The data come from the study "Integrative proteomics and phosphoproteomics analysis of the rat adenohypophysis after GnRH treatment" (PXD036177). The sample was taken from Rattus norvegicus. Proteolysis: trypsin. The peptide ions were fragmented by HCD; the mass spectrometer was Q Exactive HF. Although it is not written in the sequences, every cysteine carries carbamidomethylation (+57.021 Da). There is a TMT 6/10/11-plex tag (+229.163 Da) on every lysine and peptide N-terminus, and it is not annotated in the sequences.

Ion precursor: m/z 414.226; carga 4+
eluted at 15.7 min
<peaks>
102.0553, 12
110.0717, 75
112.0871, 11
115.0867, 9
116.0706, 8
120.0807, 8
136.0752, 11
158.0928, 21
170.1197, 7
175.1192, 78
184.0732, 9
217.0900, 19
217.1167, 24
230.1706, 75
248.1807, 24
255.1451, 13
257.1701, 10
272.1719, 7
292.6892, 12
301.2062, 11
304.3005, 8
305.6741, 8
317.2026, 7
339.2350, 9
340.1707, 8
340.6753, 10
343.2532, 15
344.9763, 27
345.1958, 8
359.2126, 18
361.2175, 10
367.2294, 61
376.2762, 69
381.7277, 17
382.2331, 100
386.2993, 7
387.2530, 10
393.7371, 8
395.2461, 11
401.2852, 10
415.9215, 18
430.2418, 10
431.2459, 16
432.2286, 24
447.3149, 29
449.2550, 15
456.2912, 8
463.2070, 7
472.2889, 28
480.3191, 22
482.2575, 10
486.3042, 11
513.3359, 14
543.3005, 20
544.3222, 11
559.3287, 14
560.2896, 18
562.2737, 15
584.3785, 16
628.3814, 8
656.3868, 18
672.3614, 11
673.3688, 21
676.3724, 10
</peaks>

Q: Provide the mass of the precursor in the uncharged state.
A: The neutral mass is 1652.875 Da, from (m/z − 1.00728) × 4.

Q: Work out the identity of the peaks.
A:
| m/z | ion |
|---|---|
| 376.2762 | y1 |
| 447.3149 | y2 |
| 584.3785 | y3 |
| 292.6892 | y3++ |
| 361.2175 | y4++ |
| 317.2026 | b1 |
| 432.2286 | b2 |
| 560.2896 | b3 |
| 673.3688 | b4 |
| 482.2575 | y6-H2O++ |
| 102.0553 | imm(E) |
| 110.0717 | imm(H) |
| 230.1706 | whole tag |

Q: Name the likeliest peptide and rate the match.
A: SDQLEMHHAK
Certainty: 99%